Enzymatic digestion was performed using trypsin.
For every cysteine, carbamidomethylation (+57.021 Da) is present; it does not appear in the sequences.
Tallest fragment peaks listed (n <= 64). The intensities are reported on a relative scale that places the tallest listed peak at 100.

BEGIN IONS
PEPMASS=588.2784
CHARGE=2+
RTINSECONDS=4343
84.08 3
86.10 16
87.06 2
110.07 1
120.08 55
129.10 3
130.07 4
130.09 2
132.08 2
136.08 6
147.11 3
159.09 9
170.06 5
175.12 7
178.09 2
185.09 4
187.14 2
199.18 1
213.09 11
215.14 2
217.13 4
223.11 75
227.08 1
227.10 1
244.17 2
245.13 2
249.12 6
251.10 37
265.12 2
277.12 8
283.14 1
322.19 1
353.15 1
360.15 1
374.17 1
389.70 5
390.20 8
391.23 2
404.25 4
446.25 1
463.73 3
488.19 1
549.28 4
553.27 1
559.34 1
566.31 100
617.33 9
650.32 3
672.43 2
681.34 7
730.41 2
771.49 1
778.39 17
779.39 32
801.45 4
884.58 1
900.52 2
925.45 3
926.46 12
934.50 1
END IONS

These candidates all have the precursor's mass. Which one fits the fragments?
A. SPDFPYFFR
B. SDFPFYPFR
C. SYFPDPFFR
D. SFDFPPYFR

Candidate C.

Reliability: almost certain
Fragment matches:
  175.12 y1 +R
  322.19 y2 +F
  566.31 y4 +PF
  681.34 y5 +D
  778.39 y6 +P
  389.70 y6^2
  925.45 y7 +F
  251.10 b2 +SY
  549.28 y4-17
  223.11 a2
  185.09 PD-28 internal
  213.09 PD internal
  217.13 FP-28 internal
  245.13 FP internal
  360.15 FPD internal
  120.08 imm F
  136.08 imm Y